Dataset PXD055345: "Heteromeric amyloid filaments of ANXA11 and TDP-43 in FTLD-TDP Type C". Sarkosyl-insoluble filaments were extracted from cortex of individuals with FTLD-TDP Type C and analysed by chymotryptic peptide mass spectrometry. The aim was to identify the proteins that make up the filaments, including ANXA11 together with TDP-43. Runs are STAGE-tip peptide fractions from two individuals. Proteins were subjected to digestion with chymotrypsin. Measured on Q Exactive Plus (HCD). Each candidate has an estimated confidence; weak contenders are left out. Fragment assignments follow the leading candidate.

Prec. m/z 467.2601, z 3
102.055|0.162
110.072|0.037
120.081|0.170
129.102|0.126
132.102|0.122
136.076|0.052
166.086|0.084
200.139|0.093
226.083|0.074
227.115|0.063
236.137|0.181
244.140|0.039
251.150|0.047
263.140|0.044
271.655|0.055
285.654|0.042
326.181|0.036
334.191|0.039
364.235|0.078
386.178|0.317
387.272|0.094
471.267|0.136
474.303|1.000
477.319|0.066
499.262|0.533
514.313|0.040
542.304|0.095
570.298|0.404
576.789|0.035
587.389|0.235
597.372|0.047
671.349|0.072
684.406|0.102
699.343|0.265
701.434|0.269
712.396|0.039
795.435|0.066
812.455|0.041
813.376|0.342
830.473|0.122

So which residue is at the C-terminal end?
L/I = leucine or isoleucine.

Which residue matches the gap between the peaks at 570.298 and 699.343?
The observed gap, 129.045, agrees with the residue mass of glutamate (E), 129.043.

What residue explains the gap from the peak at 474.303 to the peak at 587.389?
A residue mass of 113.084, that of leucine or isoleucine (L/I), matches the observed gap of 113.086.

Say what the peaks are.
y1	132.10
y3	387.27
y4	474.30
y5	587.39
y6	701.43
y7	830.47
b3	386.18
b4	499.26
b5	570.30
b5^2	285.65
b6	699.34
y6-NH3	684.41
y7-H2O	812.46
b10-NH3^2	576.79
a2	244.14
a4	471.27
a5	542.30
a6	671.35
imm. E	102.06

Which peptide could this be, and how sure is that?
DRNLAENISRVL, high

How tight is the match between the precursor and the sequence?
The error is +0.4 ppm, given a calculated m/z of 467.2599.

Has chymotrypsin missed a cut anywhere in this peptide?
It contains 1, located after L4.

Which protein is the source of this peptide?
Glycogen phosphorylase, brain form (PYGB, P11216), residues 269 to 280 (other genes whose proteins hold it: 3).

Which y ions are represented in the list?
y1, y3, y4, y5, y6 and y7.